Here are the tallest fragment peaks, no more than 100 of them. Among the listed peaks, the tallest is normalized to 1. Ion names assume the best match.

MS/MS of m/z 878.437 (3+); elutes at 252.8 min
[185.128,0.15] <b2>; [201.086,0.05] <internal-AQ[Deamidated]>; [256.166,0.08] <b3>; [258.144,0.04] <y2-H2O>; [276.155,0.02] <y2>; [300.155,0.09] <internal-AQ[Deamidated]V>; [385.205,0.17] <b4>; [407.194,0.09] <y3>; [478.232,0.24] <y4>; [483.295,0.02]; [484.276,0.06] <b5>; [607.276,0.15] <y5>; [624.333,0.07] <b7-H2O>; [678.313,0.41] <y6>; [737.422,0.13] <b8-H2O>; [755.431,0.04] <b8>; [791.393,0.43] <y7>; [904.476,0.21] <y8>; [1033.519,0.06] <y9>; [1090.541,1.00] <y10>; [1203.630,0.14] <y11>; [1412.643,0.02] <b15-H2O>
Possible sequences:
1) AIAQ[Deamidated]VGTISANSDNSIGEIIAEAMEK - 99%
Elemental formula: C110H185N29O43S
Theoretical neutral mass: 2632.2902 Da
Backbone bonds with an ion: 15 of 25
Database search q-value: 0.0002
Source protein: Chaperonin GroEL (groEL, Q88N55)
Residues: 143-168
Stretches of unproven order: A1-I2, G6-I8, S9-S15, E25-K26

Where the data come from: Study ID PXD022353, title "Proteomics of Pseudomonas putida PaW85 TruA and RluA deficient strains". Sample origin: Pseudomonas putida KT2440. Sample conditions: strain: PaW85 (KT2440 isogenic); material: whole cells; genotype: rluA deletion; medium: M9 glucose + casamino acids; time: mid-log phase. The peptides result from digestion with trypsin. Data acquired on LTQ Orbitrap XL.